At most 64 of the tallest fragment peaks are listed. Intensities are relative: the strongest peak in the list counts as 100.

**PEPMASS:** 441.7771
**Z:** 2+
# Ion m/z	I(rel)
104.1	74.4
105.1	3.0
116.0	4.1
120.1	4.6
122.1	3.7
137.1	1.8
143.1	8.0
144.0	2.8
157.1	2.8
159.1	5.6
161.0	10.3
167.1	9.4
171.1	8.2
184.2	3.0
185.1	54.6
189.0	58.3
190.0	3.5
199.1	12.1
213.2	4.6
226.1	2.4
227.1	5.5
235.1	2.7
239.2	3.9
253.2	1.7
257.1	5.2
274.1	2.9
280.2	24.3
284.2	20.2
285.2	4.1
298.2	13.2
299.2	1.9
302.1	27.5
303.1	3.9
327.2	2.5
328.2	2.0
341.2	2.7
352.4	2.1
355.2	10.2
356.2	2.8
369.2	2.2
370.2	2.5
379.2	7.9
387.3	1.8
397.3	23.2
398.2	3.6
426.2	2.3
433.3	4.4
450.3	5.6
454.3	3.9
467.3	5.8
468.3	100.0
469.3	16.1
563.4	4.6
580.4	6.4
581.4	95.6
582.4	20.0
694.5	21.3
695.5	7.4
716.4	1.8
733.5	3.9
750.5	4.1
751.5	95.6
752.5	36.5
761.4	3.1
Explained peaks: y1+ at 185.1; y2+ at 298.2; y3+ at 397.3; y4+ at 468.3; y5+ at 581.4; y6+ at 694.5; y7+ at 751.5; b2+ at 189.0; b3+ at 302.1; y1-H2O+ at 167.1; y2-H2O+ at 280.2; y3-H2O+ at 379.2; y4-H2O+ at 450.3; y5-H2O+ at 563.4; y7-H2O+ at 733.5; b2-H2O+ at 171.1; b3-H2O+ at 284.2; a2+ at 161.0; a3+ at 274.1; y3+ M+1 at 398.2; y4+ M+1 at 469.3; y5+ M+1 at 582.4; y6+ M+1 at 695.5; y7+ M+1 at 752.5
Proposed peptide: MGLLAVLR(+10.01) (confidence 99%)
Formula: C33[13C]6H73N7[15N]4O9S
Theoretical neutral mass: 881.5396 Da
Share of listed intensity explained: 75%
From protein: Phosphoacetylglucosamine mutase (PGM3, O95394)
Position in protein: 42-49
Organism: Homo sapiens
Precursor neutral mass: 881.540 Da
Order taken from the database: none

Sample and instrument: The sample analysed here came from Homo sapiens. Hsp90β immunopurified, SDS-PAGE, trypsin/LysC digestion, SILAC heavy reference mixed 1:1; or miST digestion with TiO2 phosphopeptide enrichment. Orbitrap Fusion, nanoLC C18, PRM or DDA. The spectra were recorded on Orbitrap Fusion. Expect fragment mass errors of up to 0.5 m/z.